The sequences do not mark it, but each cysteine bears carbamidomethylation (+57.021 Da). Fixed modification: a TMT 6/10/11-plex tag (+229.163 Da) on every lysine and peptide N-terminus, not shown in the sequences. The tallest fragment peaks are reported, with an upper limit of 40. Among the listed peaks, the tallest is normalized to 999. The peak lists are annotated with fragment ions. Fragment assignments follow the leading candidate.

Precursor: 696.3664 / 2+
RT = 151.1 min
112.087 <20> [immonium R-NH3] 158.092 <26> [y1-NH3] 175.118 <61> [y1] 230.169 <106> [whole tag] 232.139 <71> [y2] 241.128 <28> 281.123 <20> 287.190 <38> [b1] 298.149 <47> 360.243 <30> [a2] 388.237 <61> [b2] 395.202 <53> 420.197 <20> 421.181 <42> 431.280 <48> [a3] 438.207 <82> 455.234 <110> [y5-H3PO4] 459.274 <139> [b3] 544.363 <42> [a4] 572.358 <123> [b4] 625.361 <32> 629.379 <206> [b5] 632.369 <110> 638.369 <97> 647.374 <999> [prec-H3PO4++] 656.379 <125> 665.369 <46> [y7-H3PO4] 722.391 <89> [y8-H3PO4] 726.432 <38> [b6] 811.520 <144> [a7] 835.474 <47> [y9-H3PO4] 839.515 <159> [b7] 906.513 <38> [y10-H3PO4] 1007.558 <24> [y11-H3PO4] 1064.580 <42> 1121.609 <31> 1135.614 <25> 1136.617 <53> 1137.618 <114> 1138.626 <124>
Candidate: GTALGPLPGS(ph)GR (confidence 99%)
Formula: C54[13C]4H100N16[15N]O20P
Cleavages seen: 9 of 11
Source protein: Flagellar associated protein (CHLRE_12g518050v5, A0A2K3D3W4)
Position in protein: 206-217
Precursor neutral mass: 1390.718 Da

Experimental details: Sample species: Chlamydomonas reinhardtii. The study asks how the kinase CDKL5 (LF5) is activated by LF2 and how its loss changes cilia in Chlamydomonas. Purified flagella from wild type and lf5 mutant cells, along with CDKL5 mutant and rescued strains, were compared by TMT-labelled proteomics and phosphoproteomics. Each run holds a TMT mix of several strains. Conditions of this sample: method: TMT 6-plex, Q Exactive Plus. The proteins were cleaved with trypsin. Note that fragmentation was by HCD.